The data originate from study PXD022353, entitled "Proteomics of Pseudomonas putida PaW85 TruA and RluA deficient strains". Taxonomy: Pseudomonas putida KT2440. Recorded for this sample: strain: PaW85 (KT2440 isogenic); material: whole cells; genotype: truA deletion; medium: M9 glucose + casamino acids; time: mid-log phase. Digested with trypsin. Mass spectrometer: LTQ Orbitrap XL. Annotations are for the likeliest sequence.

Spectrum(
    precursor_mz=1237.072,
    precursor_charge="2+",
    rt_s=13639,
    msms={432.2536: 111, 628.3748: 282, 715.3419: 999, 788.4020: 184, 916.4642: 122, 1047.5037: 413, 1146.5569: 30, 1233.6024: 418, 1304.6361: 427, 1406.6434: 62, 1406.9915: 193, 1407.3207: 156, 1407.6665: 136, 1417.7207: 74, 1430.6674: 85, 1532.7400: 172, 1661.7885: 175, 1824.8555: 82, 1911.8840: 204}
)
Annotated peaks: 432.25 is y4 | 628.37 is y6 | 788.40 is y7 | 916.46 is y8 | 1047.50 is y9 | 1233.60 is y11 | 1304.64 is y12 | 1417.72 is y13 | 1532.74 is y14 | 1661.79 is y15 | 1824.86 is y16 | 1911.88 is y17
Proposed sequence: EFDGLSYEDIASVMQC(+57.02)PVGTVR
Est. probability: 0.99
Modified residues: carbamidomethylation on C16; Calculated mass: 2472.1301 Da; Share of listed intensity explained: 62%; Backbone bonds with an ion: 12 of 21; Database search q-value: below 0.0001; From protein: RNA polymerase sigma factor (rpoE, Q88MZ1); Position in protein: 151-172; Protein's organism: Pseudomonas putida; Observed mass: 2472.129 Da; Residues the ladder does not order: E1-L5, S12-V13, P17-V18, G19-R22